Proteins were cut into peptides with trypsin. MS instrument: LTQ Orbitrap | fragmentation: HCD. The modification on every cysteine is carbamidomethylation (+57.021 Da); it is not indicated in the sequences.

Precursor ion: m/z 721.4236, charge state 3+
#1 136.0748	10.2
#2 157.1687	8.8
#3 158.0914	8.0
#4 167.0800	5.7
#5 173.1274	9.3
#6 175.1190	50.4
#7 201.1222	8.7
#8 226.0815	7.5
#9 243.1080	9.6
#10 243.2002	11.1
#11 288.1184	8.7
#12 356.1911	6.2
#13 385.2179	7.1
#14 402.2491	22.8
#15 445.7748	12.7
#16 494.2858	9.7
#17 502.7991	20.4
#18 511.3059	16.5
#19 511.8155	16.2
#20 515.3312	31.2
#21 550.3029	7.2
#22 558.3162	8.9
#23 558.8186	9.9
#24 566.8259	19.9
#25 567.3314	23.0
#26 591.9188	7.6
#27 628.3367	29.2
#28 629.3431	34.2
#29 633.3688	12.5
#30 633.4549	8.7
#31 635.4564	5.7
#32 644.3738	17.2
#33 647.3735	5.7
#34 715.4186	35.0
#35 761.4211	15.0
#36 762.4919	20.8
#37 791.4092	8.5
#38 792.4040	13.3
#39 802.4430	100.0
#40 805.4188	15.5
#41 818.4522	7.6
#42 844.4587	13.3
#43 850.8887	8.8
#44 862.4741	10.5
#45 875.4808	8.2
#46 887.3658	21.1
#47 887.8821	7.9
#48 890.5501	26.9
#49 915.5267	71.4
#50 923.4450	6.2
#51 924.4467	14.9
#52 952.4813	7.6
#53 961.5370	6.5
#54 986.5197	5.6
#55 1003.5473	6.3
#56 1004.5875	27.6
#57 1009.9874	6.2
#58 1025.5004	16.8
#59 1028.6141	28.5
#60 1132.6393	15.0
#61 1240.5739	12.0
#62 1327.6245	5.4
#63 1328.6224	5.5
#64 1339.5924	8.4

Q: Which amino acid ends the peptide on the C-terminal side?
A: R, arginine.

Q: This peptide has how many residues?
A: Residue count: 19.

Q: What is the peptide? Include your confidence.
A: [+32.0564]-VK[+32.0564]TLEEQNQLLSAELGGLR
Confidence: 90%

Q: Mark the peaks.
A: 158.0914 y1-NH3, 175.1190 y1, 288.1184 int. SAE, 356.1911 int. NQL, 385.2179 y4-NH3, 402.2491 y4, 515.3312 y5, 635.4564 b5, 644.3738 y6, 802.4430 y8, 915.5267 y9, 1028.6141 y10

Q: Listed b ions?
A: b5.

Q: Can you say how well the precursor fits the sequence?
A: Theoretical m/z = 721.4259, thus error = -3.2 ppm.

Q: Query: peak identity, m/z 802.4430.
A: The peak at m/z 802.4430 comes from y8, that is, the last 8 residues (SAELGGLR), charge 1+.

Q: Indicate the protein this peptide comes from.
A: Nestin (Nes, Q6P5H2), residues 26 to 44.